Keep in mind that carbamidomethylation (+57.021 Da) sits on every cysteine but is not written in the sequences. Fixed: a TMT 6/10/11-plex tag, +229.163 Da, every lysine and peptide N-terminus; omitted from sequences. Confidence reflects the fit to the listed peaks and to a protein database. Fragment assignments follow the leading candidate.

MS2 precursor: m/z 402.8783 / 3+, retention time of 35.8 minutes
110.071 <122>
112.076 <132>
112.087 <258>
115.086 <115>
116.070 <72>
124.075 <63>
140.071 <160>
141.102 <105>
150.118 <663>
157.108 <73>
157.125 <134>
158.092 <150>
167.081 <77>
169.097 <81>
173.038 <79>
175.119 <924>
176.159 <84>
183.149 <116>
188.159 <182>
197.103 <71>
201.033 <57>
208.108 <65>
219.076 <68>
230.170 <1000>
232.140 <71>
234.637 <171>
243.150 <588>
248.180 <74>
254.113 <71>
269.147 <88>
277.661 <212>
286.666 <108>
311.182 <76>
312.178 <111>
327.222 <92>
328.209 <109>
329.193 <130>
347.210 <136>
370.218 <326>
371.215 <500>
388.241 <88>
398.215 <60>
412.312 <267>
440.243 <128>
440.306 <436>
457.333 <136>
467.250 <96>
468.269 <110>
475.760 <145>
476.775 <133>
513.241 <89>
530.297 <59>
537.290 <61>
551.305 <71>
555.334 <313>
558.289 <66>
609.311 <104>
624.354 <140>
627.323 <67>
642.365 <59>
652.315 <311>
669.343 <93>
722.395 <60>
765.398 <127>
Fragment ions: 175.119 is y1; 388.241 is y3; 243.150 is y4^2; 327.222 is b1; 440.306 is b2; 555.334 is b3; 157.108 is y1-H2O; 158.092 is y1-NH3; 371.215 is y3-NH3; 468.269 is y4-NH3; 234.637 is y4-NH3^2; 277.661 is y5-H3PO4^2; 669.343 is y6-H3PO4; 624.354 is b4-H3PO4; 412.312 is a2; 370.218 is p-H3PO4^3; 311.182 is PGR internal; 112.087 is imm. R-NH3; 230.170 is tag ion
Best hit: PLDS(+79.97)PGRR
Match confidence: near certain, 99%
Modified residues: phosphorylation on S4; Formula: C45[13C]4H85N15[15N]O17P; Calculated monoisotopic mass: 1205.6121 Da; Precursor error: +0.8 ppm; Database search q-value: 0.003; Taxon: Homo sapiens; Measured neutral mass: 1205.613 Da; Residues the ladder does not order: G6-R7

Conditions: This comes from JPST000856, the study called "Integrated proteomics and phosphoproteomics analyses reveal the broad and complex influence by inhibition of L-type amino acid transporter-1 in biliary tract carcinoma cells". The biological source of the sample is Homo sapiens. Sample details: strain: KKU-213; material: biliary tract cancer cells; extract: IMAC phosphopeptide enrichment. The peptides result from digestion with trypsin. Instrument: Q Exactive.